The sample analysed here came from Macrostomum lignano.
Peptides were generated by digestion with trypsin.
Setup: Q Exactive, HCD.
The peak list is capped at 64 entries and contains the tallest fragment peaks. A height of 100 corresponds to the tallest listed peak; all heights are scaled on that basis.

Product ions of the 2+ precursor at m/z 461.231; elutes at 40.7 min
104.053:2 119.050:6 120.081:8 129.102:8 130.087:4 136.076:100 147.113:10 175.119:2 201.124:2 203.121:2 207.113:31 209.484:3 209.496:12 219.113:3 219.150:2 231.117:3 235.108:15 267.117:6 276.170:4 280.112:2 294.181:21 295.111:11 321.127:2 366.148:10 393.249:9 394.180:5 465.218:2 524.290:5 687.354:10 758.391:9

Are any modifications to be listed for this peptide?
The answer is no.

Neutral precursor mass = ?
920.447 Da = 2 × (m/z − 1.00728).

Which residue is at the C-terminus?
That is lysine (K).

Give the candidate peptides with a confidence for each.
YAYMVFK
Conf.: confident, 99%

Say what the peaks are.
136.08 → imm(Y)
207.11 → a2
294.18 → y2
235.11 → b2
295.11 → int. YM
147.11 → y1
687.35 → y5
366.15 → int. AYM
758.39 → y6
393.25 → y3
129.10 → y1-H2O
120.08 → imm(F)
267.12 → int. YM-CO
394.18 → int. YMV
524.29 → y4
130.09 → y1-NH3
276.17 → y2-H2O
231.12 → int. MV
465.22 → int. AYMV
203.12 → int. MV-CO
104.05 → imm(M)

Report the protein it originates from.
ADF-H domain-containing protein (BOX15_Mlig011396g1, A0A267H519), residues 27 to 33; it is shared, with other genes numbering 3.

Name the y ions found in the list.
y1, y2, y3, y4, y5 and y6.